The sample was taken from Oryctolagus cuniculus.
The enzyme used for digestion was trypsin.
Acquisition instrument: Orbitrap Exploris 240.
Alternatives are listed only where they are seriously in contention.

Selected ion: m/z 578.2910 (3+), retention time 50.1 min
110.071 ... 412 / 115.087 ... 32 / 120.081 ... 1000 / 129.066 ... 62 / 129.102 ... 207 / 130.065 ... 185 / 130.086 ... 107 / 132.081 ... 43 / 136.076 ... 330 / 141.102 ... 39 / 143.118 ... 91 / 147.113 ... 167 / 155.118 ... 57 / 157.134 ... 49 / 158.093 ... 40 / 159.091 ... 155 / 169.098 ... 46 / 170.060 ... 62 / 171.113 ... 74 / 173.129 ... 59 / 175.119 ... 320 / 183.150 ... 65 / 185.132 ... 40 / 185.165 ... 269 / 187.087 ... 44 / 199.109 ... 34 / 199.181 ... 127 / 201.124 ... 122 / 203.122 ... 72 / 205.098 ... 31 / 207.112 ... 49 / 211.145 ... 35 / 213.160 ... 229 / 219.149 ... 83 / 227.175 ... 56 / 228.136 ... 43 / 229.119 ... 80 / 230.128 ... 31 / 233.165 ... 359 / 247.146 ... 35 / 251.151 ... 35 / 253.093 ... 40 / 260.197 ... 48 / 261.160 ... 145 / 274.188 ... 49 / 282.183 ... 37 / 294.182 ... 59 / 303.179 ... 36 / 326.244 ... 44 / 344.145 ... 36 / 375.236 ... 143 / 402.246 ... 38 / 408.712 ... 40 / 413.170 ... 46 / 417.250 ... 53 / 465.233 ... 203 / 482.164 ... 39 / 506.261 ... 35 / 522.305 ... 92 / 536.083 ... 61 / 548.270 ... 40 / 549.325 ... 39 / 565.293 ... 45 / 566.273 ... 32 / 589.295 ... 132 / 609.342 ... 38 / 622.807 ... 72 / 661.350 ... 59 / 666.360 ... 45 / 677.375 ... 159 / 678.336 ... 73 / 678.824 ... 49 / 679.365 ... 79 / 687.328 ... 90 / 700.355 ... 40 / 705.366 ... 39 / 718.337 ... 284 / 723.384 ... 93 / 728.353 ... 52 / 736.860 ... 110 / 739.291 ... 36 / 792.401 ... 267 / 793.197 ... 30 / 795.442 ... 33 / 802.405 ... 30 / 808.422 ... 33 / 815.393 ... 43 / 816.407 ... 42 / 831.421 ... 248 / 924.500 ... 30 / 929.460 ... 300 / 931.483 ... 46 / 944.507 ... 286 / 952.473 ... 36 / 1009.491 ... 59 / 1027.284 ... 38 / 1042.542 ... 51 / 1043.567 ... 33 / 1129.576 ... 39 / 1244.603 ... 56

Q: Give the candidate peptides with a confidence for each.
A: LFVEDSIHDQFVQR, probability 99%

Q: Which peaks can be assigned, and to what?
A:
175.119	y1
303.179	y2
402.246	y3
677.375	y5
792.401	y6
929.460	y7
465.233	y7 2+
1042.542	y8
1129.576	y9
565.293	y9 2+
1244.603	y10
622.807	y10 2+
687.328	y11 2+
736.860	y12 2+
261.160	b2
158.093	y1-NH3
728.353	y12-NH3 2+
233.165	a2
344.145	internal VED
110.071	imm(H)
120.081	imm(F)

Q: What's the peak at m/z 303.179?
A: That's y2 at m/z 303.179, in other words the last 2 residues (QR), charge 1+.